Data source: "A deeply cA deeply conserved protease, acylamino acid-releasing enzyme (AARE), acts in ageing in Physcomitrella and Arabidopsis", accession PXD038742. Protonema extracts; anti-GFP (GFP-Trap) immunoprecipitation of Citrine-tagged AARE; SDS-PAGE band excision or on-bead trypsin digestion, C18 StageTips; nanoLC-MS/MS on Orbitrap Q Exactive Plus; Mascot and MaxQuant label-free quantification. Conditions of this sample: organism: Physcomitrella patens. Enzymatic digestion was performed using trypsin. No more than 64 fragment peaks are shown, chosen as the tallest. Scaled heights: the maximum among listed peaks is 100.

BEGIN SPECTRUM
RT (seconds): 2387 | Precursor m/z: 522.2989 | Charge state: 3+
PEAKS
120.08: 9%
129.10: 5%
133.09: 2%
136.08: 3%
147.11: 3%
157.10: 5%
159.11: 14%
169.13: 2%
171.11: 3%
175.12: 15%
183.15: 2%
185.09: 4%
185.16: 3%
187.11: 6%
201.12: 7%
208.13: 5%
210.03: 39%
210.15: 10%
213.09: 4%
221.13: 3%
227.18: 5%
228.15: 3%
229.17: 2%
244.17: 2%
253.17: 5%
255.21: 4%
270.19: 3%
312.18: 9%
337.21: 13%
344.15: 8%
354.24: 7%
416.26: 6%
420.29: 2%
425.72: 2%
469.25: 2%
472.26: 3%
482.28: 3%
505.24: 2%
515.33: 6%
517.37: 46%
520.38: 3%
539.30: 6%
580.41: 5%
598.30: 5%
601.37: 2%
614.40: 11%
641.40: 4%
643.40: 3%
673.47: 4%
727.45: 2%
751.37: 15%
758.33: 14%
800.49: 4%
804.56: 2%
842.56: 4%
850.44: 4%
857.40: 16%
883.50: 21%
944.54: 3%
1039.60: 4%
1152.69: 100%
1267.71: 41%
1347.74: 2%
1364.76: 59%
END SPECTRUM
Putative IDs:
1. SIPDIRPGDVVQLR	0.99
Elemental formula: C68H117N21O21
Precursor mass error: +1.0 ppm
Matched intensity: 47%
Bonds covered: 9 of 13
Protein: Plastid ribosomal protein L19 (LOC112276428, A0A2K1IGI8)
Location: 139-152
Measured neutral mass: 1563.875 Da
Stretches of unproven order: S1-I2, P7-D9, Q12-L13
Interpreted peaks:
y1 175.12
int PD-CO 185.09
b2 201.12
int PD 213.09
y2-H2O 270.19
y3 416.26
int PDIR 482.28
y4 515.33
y5 614.40
y8 883.50
y9 1039.60
y10 1152.69
y11 1267.71
y12-NH3 1347.74
y12 1364.76
Further peaks fit a co-eluting peptide: SVVC(+57.02)EFFR (2+), giving b2 187.11, y3 469.25, y4 598.30, y5 758.33, y6 857.40